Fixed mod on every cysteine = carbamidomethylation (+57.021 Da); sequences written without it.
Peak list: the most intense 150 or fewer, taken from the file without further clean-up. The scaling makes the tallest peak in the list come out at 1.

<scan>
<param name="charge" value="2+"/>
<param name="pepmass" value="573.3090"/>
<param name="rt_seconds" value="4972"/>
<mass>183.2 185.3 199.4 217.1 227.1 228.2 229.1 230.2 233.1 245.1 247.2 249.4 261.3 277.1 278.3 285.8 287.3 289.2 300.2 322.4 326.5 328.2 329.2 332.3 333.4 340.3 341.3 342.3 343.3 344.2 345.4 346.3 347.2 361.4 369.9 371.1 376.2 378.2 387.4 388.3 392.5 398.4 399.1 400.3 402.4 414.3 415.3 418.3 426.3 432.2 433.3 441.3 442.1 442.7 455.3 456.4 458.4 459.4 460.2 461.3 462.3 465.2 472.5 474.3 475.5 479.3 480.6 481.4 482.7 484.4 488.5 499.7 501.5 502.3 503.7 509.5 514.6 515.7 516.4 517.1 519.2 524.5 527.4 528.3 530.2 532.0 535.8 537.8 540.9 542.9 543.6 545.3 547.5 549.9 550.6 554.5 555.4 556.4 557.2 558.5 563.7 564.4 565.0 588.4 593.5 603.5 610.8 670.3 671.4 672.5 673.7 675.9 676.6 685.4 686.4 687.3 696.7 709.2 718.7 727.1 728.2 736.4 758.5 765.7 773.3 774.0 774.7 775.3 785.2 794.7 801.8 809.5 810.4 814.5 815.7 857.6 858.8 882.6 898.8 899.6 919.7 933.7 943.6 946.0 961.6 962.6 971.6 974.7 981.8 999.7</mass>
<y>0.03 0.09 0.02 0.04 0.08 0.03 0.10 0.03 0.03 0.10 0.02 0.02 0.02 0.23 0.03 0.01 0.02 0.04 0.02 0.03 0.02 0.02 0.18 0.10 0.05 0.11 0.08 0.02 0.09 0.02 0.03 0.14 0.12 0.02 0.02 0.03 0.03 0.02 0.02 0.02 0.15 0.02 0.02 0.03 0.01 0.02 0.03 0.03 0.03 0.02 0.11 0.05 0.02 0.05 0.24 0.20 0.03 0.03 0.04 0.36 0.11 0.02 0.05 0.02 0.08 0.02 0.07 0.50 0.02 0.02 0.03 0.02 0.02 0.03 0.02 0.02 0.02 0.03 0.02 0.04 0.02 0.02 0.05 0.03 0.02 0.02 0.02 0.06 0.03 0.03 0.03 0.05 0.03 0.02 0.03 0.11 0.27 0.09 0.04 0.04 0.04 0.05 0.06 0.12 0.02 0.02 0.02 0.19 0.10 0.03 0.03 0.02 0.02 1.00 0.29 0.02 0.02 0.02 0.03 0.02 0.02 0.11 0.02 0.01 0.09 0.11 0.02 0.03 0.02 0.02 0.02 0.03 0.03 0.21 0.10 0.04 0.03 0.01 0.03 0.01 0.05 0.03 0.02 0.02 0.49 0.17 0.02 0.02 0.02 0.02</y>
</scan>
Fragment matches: 289.2 [y2 +NR], 588.4 [y4 +LW], 685.4 [y5 +P], 343.3 [y5++], 814.5 [y6 +E], 961.6 [y7 +F], 481.4 [y7++], 185.3 [b2 +AI], 332.3 [b3 +F], 461.3 [b4 +E], 433.3 [a4], 462.3 [b4 isotope], 686.4 [y5 isotope], 815.7 [y6 isotope], 962.6 [y7 isotope]
Top candidate: AIFEPLWNR
Confidence in the match: confident, 99%
Could also be: none
Theoretical neutral mass: 1144.6029 Da
Matched intensity: 39%
Cleavages seen: 5 of 8
Protein match: Glucose-6-phosphate 1-dehydrogenase (zwf, Q1DDQ9)
Protein positions: 228-236
Species: Myxococcus xanthus
Termini: one end was not made by the enzyme
Residues the ladder does not order: A1-I2, L6-W7, N8-R9

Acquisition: The sample material stems from Myxococcus xanthus DK 1622. Colony cells at interaction zone scraped from CTT agar, sonicated in PBS, reduced/alkylated, filter desalted, trypsin in-solution digest, ZipTip C18; nano-LC C18 (Reprosil) 120 min gradient, LTQ Orbitrap Velos Pro, DDA top10 CID. Conditions of this sample: strain: DK1622; material: colony cells from interaction zone; medium: CTT agar (1.5%); pairing: wild type with wild type (non-boundary); genotype: wild type. Enzymatic digestion was performed using trypsin. Fragmentation was carried out by CID, with LTQ Orbitrap Velos as the instrument. Low-resolution MS/MS; allow 0.5 m/z on fragment masses.